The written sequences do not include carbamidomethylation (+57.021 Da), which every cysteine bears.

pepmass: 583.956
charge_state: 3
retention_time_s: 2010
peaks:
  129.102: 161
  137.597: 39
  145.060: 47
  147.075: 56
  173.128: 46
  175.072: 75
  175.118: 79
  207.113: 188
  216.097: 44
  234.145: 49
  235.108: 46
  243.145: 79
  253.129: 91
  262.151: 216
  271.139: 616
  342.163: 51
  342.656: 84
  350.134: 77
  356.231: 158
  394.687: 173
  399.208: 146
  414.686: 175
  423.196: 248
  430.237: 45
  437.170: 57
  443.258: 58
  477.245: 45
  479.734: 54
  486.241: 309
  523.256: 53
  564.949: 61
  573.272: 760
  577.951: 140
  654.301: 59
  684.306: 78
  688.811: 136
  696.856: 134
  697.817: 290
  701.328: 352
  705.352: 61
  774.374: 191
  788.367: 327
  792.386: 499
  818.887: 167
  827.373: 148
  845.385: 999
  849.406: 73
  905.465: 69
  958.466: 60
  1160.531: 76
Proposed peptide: IK(gg)SFDSLGSQSSHSR
Posterior probability: 99%
Mods: a diglycine remnant of ubiquitin on K2; Monoisotopic mass: 1748.8442 Da; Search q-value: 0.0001; Protein match: Rho guanine nucleotide exchange factor 7 (Arhgef7, Q9ES28); Species: Mus musculus; Order not fixed by the main ion series: none
Matched peaks:
internal GS 145.060
internal SS-CO 147.075
internal SS 175.072
y1 175.118
internal SQ 216.097
y4-NH3^2 235.108
y2 262.151
y6-H2O^2 342.163
y6-NH3^2 342.656
internal SFD 350.134
b2 356.231
y7^2 394.687
y3 399.208
y8-NH3^2 414.686
y8^2 423.196
b3 443.258
internal K(gg)SF 477.245
y9^2 479.734
y4 486.241
y10^2 523.256
y5 573.272
precursor-H2O^3 577.951
y12^2 654.301
y6-NH3 684.306
y13-H2O^2 688.811
y13^2 697.817
y6 701.328
b5 705.352
b6-H2O 774.374
y7 788.367
b6 792.386
y14^2 818.887
y8-H2O 827.373
y8 845.385
b7 905.465
y9 958.466
y11 1160.531

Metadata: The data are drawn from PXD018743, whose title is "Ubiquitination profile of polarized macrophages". Organism: Mus musculus. Recorded for this sample: material: macrophages; treatment: vehicle (PBS); extract: K-ε-GG ubiquitin remnant peptide enrichment. enzyme=trypsin. Spectra were acquired by HCD fragmentation; the instrument was Q Exactive.